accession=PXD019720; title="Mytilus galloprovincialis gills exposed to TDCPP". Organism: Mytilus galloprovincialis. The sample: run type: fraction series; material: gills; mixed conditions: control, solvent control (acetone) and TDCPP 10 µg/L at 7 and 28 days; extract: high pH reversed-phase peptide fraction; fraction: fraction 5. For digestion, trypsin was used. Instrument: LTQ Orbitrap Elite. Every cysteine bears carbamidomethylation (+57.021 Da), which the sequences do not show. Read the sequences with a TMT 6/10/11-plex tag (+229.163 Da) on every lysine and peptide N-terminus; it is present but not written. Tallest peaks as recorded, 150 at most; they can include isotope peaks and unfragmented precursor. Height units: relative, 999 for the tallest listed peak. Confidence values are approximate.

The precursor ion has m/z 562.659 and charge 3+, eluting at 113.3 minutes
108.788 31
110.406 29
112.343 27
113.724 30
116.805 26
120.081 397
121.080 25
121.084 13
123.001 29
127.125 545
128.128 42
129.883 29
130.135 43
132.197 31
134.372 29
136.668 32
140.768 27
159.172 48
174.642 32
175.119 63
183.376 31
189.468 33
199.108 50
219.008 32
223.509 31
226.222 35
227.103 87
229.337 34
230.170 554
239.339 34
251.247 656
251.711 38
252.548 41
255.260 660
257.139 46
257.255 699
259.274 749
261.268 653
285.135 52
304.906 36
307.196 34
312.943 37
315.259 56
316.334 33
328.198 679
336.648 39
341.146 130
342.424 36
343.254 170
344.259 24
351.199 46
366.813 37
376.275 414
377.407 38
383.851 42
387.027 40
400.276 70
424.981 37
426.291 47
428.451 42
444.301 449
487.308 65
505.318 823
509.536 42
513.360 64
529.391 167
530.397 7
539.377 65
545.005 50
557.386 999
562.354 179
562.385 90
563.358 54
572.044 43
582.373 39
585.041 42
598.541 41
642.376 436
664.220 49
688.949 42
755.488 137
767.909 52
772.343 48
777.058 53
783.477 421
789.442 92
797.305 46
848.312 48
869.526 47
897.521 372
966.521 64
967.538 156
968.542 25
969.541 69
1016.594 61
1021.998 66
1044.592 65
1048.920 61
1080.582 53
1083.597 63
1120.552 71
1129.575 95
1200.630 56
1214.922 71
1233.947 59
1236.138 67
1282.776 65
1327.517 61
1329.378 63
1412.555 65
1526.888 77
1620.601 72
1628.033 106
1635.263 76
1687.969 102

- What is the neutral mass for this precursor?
  The expression (m/z − 1.00728) × 3 evaluates to 1684.955 Da.

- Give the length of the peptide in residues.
  The peptide is 10 residues long.

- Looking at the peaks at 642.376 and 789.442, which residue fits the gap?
  The distance between the peaks is 147.066, which fits the residue mass of phenylalanine (F), 147.068.

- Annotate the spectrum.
  y1: 376.275
y2: 505.318
y3: 642.376
y4: 789.442
y7: 1129.575
b1: 343.254
b2: 444.301
b3: 557.386
b5: 783.477
b6: 897.521
b7: 1044.592
y2-H2O: 487.308
b2-H2O: 426.291
b3-H2O: 539.377
a1: 315.259
a3: 529.391
a5: 755.488
a6: 869.526
a7: 1016.594
int. PEN: 341.146
imm. F: 120.081
cleaved tag: 230.170
tag reporter: 127.125
tag reporter: 128.128
tag reporter: 130.135
imm. F M+1: 121.084
b1 M+1: 344.259
a3 M+1: 530.397

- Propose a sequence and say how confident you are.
  LTLPENFHEK 0.99

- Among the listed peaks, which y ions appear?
  y1, y2, y3, y4 and y7.